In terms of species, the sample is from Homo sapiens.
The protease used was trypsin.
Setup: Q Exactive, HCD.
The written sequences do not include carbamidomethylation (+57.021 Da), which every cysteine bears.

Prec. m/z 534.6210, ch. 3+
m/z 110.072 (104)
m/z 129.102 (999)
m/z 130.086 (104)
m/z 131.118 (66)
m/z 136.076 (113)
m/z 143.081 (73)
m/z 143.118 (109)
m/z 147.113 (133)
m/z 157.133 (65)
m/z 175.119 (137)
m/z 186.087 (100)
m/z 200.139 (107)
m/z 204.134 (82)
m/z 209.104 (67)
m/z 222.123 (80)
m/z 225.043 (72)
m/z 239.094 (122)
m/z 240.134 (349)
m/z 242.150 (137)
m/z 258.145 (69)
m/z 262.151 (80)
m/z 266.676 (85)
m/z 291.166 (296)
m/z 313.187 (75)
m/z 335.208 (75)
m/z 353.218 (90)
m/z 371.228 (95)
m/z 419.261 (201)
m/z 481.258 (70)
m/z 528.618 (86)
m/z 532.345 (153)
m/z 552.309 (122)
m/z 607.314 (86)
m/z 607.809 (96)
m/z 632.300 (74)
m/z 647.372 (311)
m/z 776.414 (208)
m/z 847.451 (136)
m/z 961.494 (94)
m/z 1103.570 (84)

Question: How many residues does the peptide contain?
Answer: The peptide has 15 residues.

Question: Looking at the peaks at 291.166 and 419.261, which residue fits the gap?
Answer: Subtraction gives 128.095, which matches the residue mass of lysine (K) (128.095).

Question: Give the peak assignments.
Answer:
147.11: y1 +K
204.13: y2 +G
291.17: y3 +S
419.26: y4 +K
532.35: y5 +I
266.68: y5(2+)
647.37: y6 +D
776.41: y7 +E
847.45: y8 +A
961.49: y9 +N
1103.57: y11 +AA
258.15: b2 +EK
371.23: b3 +L
129.10: y1-18
130.09: y1-17
607.31: y12-18(2+)
607.81: y12-17(2+)
240.13: b2-18
353.22: b3-18
552.31: b5-18
528.62: p-18(3+)
143.08: int(AA)
186.09: int(AN)
242.15: int(LQ)
313.19: int(LQA)

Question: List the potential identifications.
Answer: {"EKLQAANAEDIKSGK": "firm, 99%"}